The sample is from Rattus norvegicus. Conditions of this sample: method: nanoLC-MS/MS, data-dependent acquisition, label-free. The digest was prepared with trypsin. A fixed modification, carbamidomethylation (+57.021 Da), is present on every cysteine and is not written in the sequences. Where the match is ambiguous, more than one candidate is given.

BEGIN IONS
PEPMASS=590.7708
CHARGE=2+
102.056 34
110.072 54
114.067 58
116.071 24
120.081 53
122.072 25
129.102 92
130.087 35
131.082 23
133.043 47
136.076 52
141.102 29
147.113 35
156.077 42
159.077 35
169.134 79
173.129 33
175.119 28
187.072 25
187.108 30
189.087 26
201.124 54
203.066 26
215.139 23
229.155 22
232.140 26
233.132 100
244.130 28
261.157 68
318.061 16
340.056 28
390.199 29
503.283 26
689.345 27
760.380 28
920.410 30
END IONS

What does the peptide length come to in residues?
11 amino acid residues.

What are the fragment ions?
147.11 y1, 261.16 y3, 390.20 y4, 503.28 y5, 689.35 y7, 760.38 y8, 920.41 y9, 129.10 y1-18, 130.09 y1-17, 187.11 y2-17, 244.13 y3-17, 233.13 a2, 102.06 E immonium, 133.04 C(cam) immonium

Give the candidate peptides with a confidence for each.
M(ox)LCAGELEGGK (very high)

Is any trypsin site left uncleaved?
It has none.

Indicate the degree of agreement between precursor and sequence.
A theoretical m/z of 590.7705 puts the error at +0.6 ppm.

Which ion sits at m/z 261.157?
You are looking at y3 at m/z 261.157, which corresponds to the last 3 residues (GGK), charge 1+.

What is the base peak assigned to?
m/z 233.132 represents a2, namely the first 2 residues (ML), charge 1+, minus CO.